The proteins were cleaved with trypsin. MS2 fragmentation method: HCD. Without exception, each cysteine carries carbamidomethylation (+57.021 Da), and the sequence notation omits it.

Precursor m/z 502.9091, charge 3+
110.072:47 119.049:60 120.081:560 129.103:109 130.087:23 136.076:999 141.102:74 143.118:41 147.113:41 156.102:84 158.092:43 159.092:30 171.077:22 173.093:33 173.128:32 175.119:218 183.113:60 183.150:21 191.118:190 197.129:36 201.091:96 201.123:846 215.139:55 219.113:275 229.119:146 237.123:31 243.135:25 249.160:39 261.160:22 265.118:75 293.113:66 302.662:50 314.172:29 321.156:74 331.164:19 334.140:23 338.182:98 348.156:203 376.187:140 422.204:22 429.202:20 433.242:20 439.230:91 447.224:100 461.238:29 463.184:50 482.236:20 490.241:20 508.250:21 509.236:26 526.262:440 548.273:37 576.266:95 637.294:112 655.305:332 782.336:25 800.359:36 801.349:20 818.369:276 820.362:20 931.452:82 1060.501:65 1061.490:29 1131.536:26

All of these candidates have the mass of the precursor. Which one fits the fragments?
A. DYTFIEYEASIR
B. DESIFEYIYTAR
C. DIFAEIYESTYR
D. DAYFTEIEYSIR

C
Series b and y, matched ions: 1 for A, 1 for B, 13 for C and 1 for D.

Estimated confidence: almost certain, 99%
Identified fragments:
m/z 175.119: y1
m/z 338.182: y2
m/z 439.230: y3
m/z 526.262: y4
m/z 655.305: y5
m/z 818.369: y6
m/z 931.452: y7
m/z 1060.501: y8
m/z 1131.536: y9
m/z 229.119: b2
m/z 376.187: b3
m/z 447.224: b4
m/z 576.266: b5
m/z 158.092: y1-NH3
m/z 321.156: y2-NH3
m/z 422.204: y3-NH3
m/z 508.250: y4-H2O
m/z 509.236: y4-NH3
m/z 637.294: y5-H2O
m/z 800.359: y6-H2O
m/z 801.349: y6-NH3
m/z 201.123: a2
m/z 548.273: a5
m/z 191.118: int. FA-CO
m/z 215.139: int. EI-CO
m/z 219.113: int. FA
m/z 237.123: int. TY-CO
m/z 243.135: int. EI
m/z 261.160: int. IF
m/z 265.118: int. TY
m/z 293.113: int. YE
m/z 314.172: int. AEI
m/z 348.156: int. FAE
m/z 461.238: int. IFAE
m/z 120.081: F immonium
m/z 136.076: Y immonium